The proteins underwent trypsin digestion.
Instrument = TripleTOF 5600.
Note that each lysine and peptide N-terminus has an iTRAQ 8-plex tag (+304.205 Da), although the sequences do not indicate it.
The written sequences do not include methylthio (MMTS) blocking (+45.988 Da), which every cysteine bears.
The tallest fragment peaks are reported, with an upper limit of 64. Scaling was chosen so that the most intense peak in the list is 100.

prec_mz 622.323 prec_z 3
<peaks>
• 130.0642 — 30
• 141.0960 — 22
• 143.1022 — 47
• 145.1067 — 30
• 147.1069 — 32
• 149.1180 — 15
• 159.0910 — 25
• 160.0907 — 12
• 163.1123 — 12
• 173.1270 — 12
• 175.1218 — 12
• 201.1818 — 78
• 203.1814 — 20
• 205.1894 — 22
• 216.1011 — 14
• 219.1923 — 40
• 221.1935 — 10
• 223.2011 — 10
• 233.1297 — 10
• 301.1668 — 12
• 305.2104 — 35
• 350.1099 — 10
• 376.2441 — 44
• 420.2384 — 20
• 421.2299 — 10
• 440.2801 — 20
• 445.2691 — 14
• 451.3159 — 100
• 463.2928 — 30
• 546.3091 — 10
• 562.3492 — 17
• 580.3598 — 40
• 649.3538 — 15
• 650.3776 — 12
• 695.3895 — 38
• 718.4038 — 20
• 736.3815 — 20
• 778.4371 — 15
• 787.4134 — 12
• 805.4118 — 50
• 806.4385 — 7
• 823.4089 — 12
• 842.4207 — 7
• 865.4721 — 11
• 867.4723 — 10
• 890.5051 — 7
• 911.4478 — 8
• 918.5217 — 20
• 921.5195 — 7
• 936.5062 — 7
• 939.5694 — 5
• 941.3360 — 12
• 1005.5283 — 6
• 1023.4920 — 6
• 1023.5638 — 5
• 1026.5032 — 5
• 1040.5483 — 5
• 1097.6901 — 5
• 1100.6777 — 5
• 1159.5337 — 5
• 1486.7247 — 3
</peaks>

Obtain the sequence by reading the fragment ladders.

A neutral mass of 1863.947 Da follows from the precursor at m/z 622.323 with charge 3+.

y series (read from the C-terminus; start 19.018, water plus a proton):
y1 451.3159: +432.2981 = K(+304.21)
y2 580.3598: +129.0439 = E
y3 695.3895: +115.0297 = D
y4 842.4207: +147.0312 = M(+15.99)
Between the last y ion and the whole peptide (MH+): 1022.53 = a gap, not read here

b ladder from the N-terminus, baseline proton = 1.007:
b1 376.2441: +375.2368 = A with the terminal +304.21
b3 649.3538: +273.1097 = maybe S + W; order not shown
b4 736.3815: +87.0277 = S
b5 823.4089: +87.0274 = S
b6 936.5062: +113.0973 = L/I

From b 936.5062, y 842.4207 and the neutral mass: 87.03 = S

Combined: A{273.1097}SSLSM(ox)DEK. These steps give only the mass of each gap. L = Leu or Ile.

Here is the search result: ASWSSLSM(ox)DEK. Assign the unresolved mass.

273.1097 Da is SW, whose residues add up to 273.111.
Peptide mass: 1863.950 Da (calculated).

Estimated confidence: secure, 99%
Explained peaks: 159.0910 -> imm(W), 305.2104 -> intact tag, 376.2441 -> b1, 445.2691 -> b2-18, 451.3159 -> y1, 562.3492 -> y2-18, 580.3598 -> y2, 649.3538 -> b3, 695.3895 -> y3, 736.3815 -> b4, 805.4118 -> b5-18, 823.4089 -> b5, 842.4207 -> y4, 911.4478 -> y5-18, 936.5062 -> b6, 1005.5283 -> b7-18